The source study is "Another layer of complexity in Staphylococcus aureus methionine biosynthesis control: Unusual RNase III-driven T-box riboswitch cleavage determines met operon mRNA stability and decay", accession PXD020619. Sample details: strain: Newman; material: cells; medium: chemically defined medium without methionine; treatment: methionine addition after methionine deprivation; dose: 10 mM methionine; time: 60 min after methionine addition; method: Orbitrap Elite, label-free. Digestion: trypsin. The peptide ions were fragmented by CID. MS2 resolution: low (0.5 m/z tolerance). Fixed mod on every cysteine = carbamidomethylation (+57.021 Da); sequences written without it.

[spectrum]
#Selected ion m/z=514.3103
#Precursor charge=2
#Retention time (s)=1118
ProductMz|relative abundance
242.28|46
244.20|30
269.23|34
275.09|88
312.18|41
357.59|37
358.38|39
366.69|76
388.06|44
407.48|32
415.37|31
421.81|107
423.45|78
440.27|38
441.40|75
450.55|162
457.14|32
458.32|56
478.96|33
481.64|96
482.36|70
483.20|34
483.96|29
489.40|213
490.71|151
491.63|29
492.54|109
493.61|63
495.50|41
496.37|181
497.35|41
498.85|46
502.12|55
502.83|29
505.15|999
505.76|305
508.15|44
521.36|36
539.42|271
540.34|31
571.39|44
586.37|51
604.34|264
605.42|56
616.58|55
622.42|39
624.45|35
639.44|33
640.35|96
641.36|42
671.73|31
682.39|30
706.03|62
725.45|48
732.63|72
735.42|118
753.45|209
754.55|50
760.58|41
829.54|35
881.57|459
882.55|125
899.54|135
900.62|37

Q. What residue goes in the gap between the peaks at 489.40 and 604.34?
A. The gap comes to 114.94. The residue that fits is aspartate (D), residue mass 115.03.

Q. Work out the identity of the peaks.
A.
505.15  precursor-H2O++
881.57  b8
539.42  b5
604.34  y5
489.40  y4
753.45  b7
899.54  y8-NH3
882.55  b8 M+1
735.42  b7-H2O
640.35  b6
605.42  y5 M+1
586.37  y5-H2O
754.55  b7 M+1
725.45  a7
641.36  b6 M+1
622.42  b6-H2O
900.62  y8-NH3 M+1
521.36  b5-H2O
540.34  b5 M+1

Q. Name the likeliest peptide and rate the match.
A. [-17.0265]-QAIKDTIKK
Reliability: 0.99
Alternative assignments: none

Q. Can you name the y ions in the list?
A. y4 and y5.

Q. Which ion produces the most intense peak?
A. That peak, m/z 505.15, is precursor-H2O++: the whole peptide after loss of water.

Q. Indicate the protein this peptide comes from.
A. Cell division protein FtsA (ftsA, P63764), residues 54 to 62.

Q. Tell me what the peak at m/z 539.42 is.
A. m/z 539.42 corresponds to b5, i.e. the first 5 residues (QAIKD), charge 1+.